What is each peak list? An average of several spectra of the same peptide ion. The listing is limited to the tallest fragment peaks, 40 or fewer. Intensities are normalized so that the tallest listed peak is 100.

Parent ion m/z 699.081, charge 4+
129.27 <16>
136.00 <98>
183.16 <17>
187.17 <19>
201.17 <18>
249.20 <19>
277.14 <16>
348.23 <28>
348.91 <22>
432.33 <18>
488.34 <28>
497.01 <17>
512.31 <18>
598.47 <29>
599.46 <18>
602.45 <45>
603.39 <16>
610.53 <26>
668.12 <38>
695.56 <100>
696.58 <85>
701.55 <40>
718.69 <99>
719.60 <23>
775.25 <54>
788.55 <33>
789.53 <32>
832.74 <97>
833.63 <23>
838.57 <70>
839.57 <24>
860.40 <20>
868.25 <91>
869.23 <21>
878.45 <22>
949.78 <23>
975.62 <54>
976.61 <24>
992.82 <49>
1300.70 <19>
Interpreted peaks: 432.33 [y4] | 602.45 [y6 +AV] | 701.55 [y7 +V] | 838.57 [y8 +H] | 975.62 [y9 +H] | 488.34 [y9++] | 610.53 [y11++ +MI] | 668.12 [y12++ +D] | 718.69 [y13++ +T] | 775.25 [y14++ +L] | 832.74 [y15++ +D] | 868.25 [y16++ +A] | 949.78 [y17++ +Y] | 992.82 [y18++ +S] | 201.17 [b2 +VT] | 348.23 [b3 +M(ox)] | 183.16 [b2-H2O] | 878.45 [b9-H2O] | 136.00 [imm Y] | 603.39 [y6 isotope] | 839.57 [y8 isotope] | 976.61 [y9 isotope]
Rank 1: VTM(ox)MEGGSSYADLTDMIHHVAVLGSR, probability 70% / VTMM(ox)EGGSSYADLTDMIHHVAVLGSR, probability 25%
Too few site-determining ions to place the modification firmly.

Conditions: Origin (species): Zea mays. The data were collected using HCD fragmentation. MS2 resolution: low (0.5 m/z tolerance).